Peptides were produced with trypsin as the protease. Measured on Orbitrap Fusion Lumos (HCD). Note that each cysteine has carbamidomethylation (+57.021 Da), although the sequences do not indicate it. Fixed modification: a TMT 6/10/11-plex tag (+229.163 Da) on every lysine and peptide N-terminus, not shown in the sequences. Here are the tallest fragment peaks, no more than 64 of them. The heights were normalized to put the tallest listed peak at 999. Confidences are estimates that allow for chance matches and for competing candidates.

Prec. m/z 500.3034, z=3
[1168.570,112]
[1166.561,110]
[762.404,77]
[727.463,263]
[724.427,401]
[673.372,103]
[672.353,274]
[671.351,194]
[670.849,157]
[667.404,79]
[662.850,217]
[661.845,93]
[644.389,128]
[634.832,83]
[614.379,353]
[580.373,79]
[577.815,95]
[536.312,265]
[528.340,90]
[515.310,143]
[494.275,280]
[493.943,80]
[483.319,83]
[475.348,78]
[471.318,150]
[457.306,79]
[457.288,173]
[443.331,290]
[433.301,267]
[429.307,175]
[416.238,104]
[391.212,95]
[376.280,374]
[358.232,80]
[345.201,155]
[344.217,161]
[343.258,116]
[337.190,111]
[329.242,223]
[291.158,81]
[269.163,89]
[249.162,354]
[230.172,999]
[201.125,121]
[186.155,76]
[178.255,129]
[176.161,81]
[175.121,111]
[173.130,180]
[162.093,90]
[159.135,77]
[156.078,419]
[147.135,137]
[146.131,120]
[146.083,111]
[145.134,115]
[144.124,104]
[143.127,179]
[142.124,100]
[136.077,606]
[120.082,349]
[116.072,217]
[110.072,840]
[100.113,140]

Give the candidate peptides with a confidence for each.
DAVVLVHCK
Conf.: 99%

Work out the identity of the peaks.
mz,ion
376.280,y1
536.312,y2
673.372,y3
337.190,y3^2
345.201,b1
416.238,b2
515.310,b3
614.379,b4
727.463,b5
110.072,imm H
230.172,tag ion

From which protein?
Rhodanese domain protein (Dhaf_1513, B8FP40), residues 133 to 141.

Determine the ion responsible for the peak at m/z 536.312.
m/z 536.312 is identified as y2, representing the last 2 residues (CK), charge 1+.

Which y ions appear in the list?
y1, y2 and y3.